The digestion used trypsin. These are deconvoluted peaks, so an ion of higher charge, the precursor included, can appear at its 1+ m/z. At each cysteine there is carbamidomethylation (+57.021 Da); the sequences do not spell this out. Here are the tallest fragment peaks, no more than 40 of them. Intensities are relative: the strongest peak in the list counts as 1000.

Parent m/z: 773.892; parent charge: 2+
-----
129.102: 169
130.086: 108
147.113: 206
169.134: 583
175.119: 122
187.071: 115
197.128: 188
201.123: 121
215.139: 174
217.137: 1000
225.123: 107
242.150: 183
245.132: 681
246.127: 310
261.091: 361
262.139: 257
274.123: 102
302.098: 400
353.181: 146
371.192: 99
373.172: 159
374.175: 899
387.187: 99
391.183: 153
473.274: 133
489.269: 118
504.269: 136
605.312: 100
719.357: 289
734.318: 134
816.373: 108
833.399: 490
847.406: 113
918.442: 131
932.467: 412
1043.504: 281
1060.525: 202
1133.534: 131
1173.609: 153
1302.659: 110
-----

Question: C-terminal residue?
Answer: The residue is lysine (K).

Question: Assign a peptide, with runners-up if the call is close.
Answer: IMEIQVNGGTIEDK
Assignment confidence: 0.99

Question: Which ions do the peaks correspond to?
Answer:
- 129.102: y1-H2O
- 130.086: y1-NH3
- 147.113: y1
- 197.128: internal-TI-H2O
- 215.139: internal-TI
- 217.137: a2
- 242.150: internal-IQ
- 245.132: b2
- 261.091: internal-ME
- 262.139: y2
- 353.181: internal-EIQ-H2O
- 371.192: internal-EIQ
- 373.172: y3-H2O
- 374.175: b3
- 391.183: y3
- 504.269: y4
- 605.312: y5
- 719.357: y7
- 816.373: y8-NH3
- 833.399: y8
- 932.467: y9
- 1060.525: y10
- 1173.609: y11
- 1302.659: y12

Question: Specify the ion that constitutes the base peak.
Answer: The peak at m/z 217.137 is a2: the first 2 residues (IM), charge 1+, minus CO.

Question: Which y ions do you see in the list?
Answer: y1, y2, y3, y4, y5, y7, y8, y9, y10, y11 and y12.

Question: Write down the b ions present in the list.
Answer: b2 and b3.